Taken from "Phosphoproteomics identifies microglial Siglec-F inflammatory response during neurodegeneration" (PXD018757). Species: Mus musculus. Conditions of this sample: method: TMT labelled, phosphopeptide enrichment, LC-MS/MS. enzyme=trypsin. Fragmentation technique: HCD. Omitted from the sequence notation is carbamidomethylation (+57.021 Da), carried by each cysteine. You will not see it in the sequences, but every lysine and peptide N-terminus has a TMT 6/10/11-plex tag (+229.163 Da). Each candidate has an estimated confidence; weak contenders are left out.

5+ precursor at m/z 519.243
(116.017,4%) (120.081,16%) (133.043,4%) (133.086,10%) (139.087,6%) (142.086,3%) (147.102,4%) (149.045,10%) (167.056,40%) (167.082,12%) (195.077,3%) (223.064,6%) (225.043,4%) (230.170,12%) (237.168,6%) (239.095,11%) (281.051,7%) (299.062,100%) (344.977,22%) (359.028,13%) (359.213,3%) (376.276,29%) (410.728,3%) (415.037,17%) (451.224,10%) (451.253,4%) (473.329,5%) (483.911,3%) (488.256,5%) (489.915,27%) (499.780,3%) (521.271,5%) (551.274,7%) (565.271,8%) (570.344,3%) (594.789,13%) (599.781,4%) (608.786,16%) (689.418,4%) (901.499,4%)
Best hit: EECPRPMSIS[Phospho]PPDFS[Phospho]PK (highly likely, 85%) or EECPRPMS[Phospho]ISPPDFS[Phospho]PK (less likely, 10%)
PTMs: phosphorylation on S10 and phosphorylation on S15 | Share of listed intensity explained: 29% | Protein match: Microtubule-associated protein 1B (Map1b, P14873) | Residues: 1607-1623 | Measured neutral mass: 2591.179 Da | Stretches of unproven order: C3-R5, P6-M7, I9-S15
Ion assignments for the leading candidate: 376.276 y1, 473.329 y2, 237.168 y2 2+, 359.213 b1, 488.256 b2, 451.224 b5 2+, 565.271 b7 2+, 608.786 b8 2+, 689.418 y4-H3PO4, 901.499 y6-H3PO4, 451.253 y6-H3PO4 2+, 499.780 y7-H3PO4 2+, 599.781 b8-H2O 2+, 120.081 immonium F, 133.043 immonium C(cam), 230.170 tag ion